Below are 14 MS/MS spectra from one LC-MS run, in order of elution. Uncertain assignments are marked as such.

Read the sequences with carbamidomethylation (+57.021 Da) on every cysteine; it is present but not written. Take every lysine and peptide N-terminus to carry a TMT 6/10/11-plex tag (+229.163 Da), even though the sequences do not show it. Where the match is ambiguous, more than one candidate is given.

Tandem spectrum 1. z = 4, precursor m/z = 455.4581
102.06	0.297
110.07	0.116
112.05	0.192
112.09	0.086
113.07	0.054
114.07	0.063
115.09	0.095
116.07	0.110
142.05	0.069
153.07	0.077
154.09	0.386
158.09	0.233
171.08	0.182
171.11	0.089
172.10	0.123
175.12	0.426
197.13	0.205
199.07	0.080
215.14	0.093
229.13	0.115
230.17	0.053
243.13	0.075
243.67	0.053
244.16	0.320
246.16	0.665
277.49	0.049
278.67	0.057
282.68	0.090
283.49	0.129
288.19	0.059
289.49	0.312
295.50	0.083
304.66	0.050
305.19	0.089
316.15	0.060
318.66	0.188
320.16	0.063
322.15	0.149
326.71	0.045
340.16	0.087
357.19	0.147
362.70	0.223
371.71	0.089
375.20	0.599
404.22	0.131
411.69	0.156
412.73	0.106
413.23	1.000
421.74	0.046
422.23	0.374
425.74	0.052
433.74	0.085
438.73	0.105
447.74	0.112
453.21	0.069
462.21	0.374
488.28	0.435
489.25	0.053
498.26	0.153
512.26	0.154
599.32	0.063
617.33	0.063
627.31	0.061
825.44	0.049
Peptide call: unidentified

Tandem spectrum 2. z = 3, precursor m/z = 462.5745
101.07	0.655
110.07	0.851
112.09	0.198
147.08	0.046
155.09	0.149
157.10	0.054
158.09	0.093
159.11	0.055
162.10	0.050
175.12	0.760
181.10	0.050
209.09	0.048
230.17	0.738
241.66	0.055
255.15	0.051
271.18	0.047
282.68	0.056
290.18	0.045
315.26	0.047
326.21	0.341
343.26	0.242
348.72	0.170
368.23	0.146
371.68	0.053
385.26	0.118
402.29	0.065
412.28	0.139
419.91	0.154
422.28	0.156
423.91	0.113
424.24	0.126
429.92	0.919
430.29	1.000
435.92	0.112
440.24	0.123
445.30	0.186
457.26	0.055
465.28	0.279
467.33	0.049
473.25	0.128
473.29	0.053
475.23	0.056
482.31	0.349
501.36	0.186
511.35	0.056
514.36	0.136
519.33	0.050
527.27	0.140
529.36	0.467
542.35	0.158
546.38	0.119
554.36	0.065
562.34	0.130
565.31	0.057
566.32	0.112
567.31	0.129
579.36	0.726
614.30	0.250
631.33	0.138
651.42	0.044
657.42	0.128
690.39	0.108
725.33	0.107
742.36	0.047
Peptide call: LSVQSSGS[+79.9663]RR
Confidence: weak, 40%
Could also be: LSVQSS[+79.9663]GSRR (very weak, 10%); LSVQS[+79.9663]SGSRR (very weak, 5%)
The fragments leave the site open.
Marked peaks (top candidate):
y(1)+: 175.12
b(1)+: 343.26
b(2)+: 430.29
b(3)+: 529.36
b(4)+: 657.42
y(1)-NH3+: 158.09
y(4)-H3PO4+: 457.26
y(6)-H3PO4+: 631.33
y(9)-H3PO4++: 473.25
b(2)-H2O+: 412.28
b(3)-H2O+: 511.35
a(1)+: 315.26
a(2)+: 402.29
a(3)+: 501.36
parent-H3PO4+++: 429.92
immonium Q: 101.07
immonium R-NH3: 112.09
intact tag: 230.17

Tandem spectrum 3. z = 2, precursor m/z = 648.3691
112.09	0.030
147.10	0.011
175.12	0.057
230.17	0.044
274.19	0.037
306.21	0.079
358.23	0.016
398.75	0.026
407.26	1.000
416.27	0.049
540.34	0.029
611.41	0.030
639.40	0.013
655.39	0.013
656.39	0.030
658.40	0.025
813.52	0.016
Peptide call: unidentified

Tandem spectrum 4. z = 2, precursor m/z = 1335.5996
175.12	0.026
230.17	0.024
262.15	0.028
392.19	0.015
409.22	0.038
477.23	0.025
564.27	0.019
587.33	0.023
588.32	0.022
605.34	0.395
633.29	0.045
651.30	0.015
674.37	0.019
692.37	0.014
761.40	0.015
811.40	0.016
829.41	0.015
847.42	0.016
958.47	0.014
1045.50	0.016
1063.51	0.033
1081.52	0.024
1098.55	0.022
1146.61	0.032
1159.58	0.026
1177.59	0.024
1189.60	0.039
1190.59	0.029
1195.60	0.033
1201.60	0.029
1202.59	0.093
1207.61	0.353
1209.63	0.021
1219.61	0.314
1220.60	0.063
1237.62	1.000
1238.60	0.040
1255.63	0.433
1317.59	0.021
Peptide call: unknown

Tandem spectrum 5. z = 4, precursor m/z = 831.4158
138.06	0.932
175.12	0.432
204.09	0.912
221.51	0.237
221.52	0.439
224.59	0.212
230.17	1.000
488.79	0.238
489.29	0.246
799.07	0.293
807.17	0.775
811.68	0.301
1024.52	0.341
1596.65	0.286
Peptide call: not identified

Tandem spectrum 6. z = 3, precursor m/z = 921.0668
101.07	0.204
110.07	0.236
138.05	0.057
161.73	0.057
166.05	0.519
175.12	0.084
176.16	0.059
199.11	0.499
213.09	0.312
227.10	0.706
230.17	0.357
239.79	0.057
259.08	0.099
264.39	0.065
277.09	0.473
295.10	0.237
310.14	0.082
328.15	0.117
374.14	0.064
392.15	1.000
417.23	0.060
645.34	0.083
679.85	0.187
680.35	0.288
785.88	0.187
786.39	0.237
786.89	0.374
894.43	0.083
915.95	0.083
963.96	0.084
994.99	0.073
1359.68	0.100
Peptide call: TNFHQRFES[+79.9663]PDSQASAEQPEM[+15.9949]
Confidence: strong, 90%
Could also be: nothing close
Monoisotopic mass: 2760.1690 Da; Error: +3.5 ppm; Order not shown by the fragments: T1-E8, S9-Q18
Marked peaks:
y(1)+: 166.05
y(2)+: 295.10
y(3)+: 392.15
b(8)++: 645.34
y(2)-H2O+: 277.09
y(3)-CH4SO+: 328.15
y(3)-H2O+: 374.14
b(9)-H3PO4++: 679.85
b(11)-H3PO4++: 785.88
PE-CO internal: 199.11
PD internal: 213.09
PE internal: 227.10
immonium Q: 101.07
immonium H: 110.07
intact tag: 230.17
b(9)-H3PO4++ 13C: 680.35
b(11)-H3PO4++ 13C: 786.39
b(11)-H3PO4++ 13C2: 786.89

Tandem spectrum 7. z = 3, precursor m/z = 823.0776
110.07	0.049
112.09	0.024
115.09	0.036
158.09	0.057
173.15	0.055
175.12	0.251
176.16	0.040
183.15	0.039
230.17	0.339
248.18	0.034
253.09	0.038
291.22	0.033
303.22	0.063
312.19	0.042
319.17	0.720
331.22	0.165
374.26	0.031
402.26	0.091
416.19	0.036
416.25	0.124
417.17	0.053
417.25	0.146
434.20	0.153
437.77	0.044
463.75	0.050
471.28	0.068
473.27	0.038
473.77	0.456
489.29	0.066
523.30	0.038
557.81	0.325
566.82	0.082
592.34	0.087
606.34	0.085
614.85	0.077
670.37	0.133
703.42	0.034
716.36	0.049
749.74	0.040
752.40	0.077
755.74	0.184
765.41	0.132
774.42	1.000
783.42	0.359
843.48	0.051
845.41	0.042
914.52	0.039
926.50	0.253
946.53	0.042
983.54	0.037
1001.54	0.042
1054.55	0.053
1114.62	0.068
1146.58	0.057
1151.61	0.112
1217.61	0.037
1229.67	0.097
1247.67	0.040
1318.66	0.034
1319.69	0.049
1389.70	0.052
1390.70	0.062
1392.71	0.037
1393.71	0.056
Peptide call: no reliable match

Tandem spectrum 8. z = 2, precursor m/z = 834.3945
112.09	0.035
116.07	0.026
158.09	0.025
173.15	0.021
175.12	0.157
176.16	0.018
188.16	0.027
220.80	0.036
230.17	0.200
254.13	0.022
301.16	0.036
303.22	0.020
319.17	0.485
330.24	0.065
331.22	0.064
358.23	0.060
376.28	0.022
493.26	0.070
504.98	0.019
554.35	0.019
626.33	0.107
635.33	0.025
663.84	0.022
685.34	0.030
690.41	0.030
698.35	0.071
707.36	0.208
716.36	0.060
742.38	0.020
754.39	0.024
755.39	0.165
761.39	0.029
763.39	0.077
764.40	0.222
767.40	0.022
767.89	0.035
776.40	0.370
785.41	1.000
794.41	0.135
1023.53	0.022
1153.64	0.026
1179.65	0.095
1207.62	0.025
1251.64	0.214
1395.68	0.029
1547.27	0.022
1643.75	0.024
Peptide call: unassigned

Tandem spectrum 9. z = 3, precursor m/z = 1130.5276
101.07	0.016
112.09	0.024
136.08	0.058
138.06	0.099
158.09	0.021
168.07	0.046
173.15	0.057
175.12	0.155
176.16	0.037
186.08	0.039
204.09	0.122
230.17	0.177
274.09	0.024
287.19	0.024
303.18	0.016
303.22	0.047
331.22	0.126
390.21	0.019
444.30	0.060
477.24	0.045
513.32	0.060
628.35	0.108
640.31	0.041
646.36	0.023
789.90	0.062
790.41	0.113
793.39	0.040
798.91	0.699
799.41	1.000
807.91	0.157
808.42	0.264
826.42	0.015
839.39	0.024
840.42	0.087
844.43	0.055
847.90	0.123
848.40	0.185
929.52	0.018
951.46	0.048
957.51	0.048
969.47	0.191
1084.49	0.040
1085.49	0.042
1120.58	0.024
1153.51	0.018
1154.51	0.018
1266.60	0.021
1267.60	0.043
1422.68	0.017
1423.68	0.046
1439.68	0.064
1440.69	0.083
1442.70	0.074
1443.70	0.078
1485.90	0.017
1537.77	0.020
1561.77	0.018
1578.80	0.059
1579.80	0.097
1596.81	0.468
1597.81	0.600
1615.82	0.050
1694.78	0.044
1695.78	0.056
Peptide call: unidentified

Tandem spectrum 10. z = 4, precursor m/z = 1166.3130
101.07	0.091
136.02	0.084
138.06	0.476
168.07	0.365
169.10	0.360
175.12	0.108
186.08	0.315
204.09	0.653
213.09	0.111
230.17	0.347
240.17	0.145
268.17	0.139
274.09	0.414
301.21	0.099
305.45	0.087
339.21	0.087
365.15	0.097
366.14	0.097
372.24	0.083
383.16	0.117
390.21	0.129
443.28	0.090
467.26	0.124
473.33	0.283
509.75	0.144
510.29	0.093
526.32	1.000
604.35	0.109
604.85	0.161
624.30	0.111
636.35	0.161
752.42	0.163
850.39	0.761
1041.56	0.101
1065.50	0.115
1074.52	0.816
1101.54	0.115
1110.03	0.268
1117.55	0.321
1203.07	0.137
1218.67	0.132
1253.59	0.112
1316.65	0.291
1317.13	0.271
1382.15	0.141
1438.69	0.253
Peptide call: no reliable match

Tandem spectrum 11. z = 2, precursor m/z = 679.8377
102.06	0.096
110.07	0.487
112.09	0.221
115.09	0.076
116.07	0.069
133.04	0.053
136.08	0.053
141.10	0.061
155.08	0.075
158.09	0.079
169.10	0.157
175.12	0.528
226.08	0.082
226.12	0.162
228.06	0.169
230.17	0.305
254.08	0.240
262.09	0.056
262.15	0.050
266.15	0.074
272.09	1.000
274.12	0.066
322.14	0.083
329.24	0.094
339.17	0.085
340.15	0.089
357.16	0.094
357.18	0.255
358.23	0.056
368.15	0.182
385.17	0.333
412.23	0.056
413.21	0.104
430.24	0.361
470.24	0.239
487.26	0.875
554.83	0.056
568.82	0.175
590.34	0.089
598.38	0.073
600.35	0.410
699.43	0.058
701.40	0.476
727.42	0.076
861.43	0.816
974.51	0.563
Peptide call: none found

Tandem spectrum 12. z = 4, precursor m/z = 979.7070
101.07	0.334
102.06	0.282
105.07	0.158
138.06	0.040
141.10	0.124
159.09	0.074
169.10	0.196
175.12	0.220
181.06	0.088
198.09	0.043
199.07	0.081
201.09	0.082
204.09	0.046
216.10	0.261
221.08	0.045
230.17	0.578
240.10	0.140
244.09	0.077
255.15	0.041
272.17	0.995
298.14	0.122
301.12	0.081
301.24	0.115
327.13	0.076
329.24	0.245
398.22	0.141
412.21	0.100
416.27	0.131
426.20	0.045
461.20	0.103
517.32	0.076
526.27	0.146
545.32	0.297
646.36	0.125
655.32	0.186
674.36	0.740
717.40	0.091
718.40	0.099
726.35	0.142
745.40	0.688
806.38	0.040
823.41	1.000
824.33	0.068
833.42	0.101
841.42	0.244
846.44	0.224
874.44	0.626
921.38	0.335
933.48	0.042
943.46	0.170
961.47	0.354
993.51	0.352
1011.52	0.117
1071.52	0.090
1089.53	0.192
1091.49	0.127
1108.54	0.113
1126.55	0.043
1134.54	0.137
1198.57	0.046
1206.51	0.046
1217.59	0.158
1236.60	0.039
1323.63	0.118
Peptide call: unidentified

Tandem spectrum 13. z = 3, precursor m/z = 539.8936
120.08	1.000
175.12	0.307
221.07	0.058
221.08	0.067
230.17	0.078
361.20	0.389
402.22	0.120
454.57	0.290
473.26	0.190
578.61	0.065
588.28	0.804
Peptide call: unknown

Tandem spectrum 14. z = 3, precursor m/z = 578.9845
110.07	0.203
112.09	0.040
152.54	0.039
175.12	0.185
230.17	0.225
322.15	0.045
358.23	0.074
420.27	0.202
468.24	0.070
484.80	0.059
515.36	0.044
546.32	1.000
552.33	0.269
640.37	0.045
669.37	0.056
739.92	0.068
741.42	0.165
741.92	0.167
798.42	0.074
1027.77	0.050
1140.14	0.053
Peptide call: QLS[+79.9663]EEHAVKR
Confidence: strong, 95%
Could also be: nothing close
Monoisotopic mass: 1733.9231 Da; Error: +4.9 ppm; Order not shown by the fragments: L2-E4, H6-K9
Marked peaks:
y(1)+: 175.12
y(5)++: 420.27
y(6)++: 484.80
b(1)+: 358.23
y(2)-NH3+: 515.36
y(9)-H3PO4++: 640.37
b(4)-H3PO4+: 669.37
b(5)-H3PO4+: 798.42
b(6)-H3PO4++: 468.24
parent-H3PO4+++: 546.32
immonium H: 110.07
immonium R-NH3: 112.09
intact tag: 230.17

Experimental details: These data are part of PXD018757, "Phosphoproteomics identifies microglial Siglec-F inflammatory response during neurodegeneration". Species: Mus musculus. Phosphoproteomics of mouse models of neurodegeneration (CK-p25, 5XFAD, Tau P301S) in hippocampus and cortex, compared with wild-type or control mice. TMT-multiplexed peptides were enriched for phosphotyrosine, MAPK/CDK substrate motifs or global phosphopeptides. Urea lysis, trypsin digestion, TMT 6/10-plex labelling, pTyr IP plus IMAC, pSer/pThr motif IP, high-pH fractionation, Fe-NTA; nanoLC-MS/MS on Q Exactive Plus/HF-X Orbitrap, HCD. Sample conditions: method: TMT labelled, phosphopeptide enrichment, LC-MS/MS. Digestion of the proteins employed trypsin. The peptide ions were fragmented by HCD.